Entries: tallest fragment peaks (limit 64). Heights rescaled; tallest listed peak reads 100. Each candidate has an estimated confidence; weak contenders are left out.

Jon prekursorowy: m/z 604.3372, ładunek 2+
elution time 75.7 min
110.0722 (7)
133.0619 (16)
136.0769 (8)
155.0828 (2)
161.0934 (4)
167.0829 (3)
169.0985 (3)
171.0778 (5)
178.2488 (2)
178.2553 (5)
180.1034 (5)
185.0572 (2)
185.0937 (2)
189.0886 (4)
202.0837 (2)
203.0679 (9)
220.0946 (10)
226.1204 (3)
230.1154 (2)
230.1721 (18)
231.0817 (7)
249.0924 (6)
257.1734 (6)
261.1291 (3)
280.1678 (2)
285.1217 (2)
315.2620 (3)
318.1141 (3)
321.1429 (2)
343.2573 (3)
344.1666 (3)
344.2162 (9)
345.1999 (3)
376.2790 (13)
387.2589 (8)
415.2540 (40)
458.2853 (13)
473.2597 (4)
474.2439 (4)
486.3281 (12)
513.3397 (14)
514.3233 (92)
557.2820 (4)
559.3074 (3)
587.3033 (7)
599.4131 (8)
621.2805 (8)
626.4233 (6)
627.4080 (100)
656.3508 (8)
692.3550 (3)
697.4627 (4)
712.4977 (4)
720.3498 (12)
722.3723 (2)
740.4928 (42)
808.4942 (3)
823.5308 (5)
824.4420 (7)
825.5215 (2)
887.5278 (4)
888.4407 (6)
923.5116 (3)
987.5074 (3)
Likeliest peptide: (+229.16)-NAVIIM(+15.99)TSN (prob. 99%)
Mods: a TMT 6/10/11-plex tag on the N-terminus and oxidation on M6
Precursor mass error: +9.7 ppm
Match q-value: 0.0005
Taxon: Desulfitobacterium hafniense
Order not shown by the fragments: none
Marked peaks: 133.0619 is y1+, 161.0934 is internal TS-CO, 171.0778 is internal TS-H2O, 189.0886 is internal TS, 202.0837 is y2-H2O+, 203.0679 is y2-NH3+, 220.0946 is y2+, 230.1721 is intact tag, 231.0817 is internal M(+15.99)T-H2O, 249.0924 is internal M(+15.99)T, 261.1291 is internal IM(+15.99), 321.1429 is y3+, 344.2162 is b1+, 387.2589 is a2+, 415.2540 is b2+, 486.3281 is a3+, 514.3233 is b3+, 599.4131 is a4+, 627.4080 is b4+, 712.4977 is a5+, 740.4928 is b5+, 823.5308 is b6-CH4SO+, 887.5278 is b6+

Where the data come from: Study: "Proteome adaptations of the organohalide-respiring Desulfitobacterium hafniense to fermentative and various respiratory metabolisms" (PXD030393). Organism: Desulfitobacterium hafniense DCB-2. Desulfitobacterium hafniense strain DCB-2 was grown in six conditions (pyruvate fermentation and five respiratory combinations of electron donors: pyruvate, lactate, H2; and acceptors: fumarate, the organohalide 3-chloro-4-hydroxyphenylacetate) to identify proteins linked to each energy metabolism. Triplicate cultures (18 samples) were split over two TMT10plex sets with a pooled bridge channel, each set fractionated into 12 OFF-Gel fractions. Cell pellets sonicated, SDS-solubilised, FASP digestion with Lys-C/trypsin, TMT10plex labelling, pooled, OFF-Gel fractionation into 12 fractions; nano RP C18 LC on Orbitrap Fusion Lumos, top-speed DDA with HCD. The sample: strain: DCB-2; material: cells; extract: OFF-Gel peptide fraction; fraction: 04. The protein sample was treated with trypsin for digestion. Note that the data were acquired on Orbitrap Fusion Lumos with HCD fragmentation.